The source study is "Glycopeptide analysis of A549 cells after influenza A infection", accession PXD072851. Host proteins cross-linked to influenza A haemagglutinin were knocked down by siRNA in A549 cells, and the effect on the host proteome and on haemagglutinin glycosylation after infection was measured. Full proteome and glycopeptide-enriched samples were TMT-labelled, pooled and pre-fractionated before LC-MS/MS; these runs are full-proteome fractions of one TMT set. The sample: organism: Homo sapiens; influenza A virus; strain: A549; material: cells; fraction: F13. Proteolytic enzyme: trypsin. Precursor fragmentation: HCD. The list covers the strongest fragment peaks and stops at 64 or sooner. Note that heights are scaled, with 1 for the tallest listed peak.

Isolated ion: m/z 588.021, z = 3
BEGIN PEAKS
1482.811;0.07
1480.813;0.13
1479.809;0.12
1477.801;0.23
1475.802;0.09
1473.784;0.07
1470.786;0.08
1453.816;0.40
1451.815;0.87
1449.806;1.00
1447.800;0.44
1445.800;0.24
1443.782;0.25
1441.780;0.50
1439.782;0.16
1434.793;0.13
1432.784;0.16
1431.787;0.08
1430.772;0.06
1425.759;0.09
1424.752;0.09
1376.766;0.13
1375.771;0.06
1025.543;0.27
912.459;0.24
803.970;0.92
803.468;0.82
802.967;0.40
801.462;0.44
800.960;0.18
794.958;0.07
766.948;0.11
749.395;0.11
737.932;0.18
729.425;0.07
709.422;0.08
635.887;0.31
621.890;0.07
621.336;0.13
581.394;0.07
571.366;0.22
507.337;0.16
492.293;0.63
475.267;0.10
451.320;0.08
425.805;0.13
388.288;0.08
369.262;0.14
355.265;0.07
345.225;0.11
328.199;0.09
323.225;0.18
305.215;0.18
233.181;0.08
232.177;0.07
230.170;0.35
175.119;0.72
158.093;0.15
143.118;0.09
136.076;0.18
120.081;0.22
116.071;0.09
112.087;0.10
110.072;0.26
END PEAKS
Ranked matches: {"[TMTpro]-K[TMTpro]LYQEFGIR": "99%"}
Formula: C70[13C]14H134N16[15N]4O20 | Bonds covered: 8 of 8 | Organism: Homo sapiens | Observed mass: 1761.041 Da | Order taken from the database: none
Labelled peaks: immonium R-NH3 at 112.087, immonium F at 120.081, immonium Y at 136.076, y1-NH3 at 158.093, y1 at 175.119, intact tag at 305.215, y3-NH3 at 328.199, y3 at 345.225, b1++ at 369.262, b2++ at 425.805, y4-NH3 at 475.267, y4 at 492.293, b3++ at 507.337, b4++ at 571.366, y5 at 621.336, b5++ at 635.887, b6++ at 709.422, b7-NH3++ at 729.425, b7++ at 737.932, y6 at 749.395, y7 at 912.459, y8 at 1025.543